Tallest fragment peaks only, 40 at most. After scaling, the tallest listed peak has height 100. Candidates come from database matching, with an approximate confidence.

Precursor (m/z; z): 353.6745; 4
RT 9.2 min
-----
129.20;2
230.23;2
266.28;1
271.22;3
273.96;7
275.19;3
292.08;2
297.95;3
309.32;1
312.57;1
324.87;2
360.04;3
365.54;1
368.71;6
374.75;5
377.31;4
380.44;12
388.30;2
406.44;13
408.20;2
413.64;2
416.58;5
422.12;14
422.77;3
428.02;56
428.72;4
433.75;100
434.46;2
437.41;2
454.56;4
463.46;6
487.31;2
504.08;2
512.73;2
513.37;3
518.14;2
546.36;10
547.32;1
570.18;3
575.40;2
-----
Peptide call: unassigned
Neutral mass: 1410.669 Da

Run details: Species of origin: Homo sapiens. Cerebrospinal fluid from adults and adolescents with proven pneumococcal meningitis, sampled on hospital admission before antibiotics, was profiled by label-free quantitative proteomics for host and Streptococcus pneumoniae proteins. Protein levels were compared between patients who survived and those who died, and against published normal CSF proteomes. Conditions of this sample: material: cerebrospinal fluid; clinical group: pneumococcal meningitis; time: hospital admission, before antibiotics. Proteins were proteolysed with trypsin. Instrument = LTQ Orbitrap; fragmentation = CID. Expect fragment mass errors of up to 0.5 m/z.